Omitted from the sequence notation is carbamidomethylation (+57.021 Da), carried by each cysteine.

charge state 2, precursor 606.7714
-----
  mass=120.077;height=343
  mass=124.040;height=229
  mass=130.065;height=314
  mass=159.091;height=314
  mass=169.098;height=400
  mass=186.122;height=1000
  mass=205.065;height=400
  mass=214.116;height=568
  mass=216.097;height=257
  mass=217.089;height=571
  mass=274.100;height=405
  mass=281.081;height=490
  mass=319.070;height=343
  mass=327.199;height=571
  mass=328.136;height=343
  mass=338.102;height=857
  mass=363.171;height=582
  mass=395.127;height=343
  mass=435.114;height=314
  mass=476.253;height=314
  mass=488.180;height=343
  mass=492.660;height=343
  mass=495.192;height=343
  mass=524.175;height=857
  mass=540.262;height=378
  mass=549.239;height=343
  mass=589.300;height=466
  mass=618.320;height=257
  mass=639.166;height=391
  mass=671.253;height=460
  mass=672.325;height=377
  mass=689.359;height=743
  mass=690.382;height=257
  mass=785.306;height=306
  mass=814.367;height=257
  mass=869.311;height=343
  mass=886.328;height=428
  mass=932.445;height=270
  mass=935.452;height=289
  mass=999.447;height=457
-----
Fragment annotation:
a2	186.122
y3	338.102
y4	524.175
b6	689.359
b3	327.199
b2	214.116
y2	281.081
y5	671.253
y7	886.328
y3-CH4SO	274.100
internal GM(ox)	205.065
b6-NH3	672.325
imm(F)	120.077
internal TNFW	549.239
y7-NH3	869.311
imm(W)	159.091
y6	785.306
b8	932.445
internal TN	216.097
Proposed peptides:
1) NVLTNFWGM(ox)D	99%
Precursor mass error: +0.1 ppm
Share of listed intensity explained: 55%
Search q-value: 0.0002

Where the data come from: Conditions of this sample: organism: Physcomitrella patens. Peptides were generated by digestion with trypsin. Data acquired on TripleTOF 5600.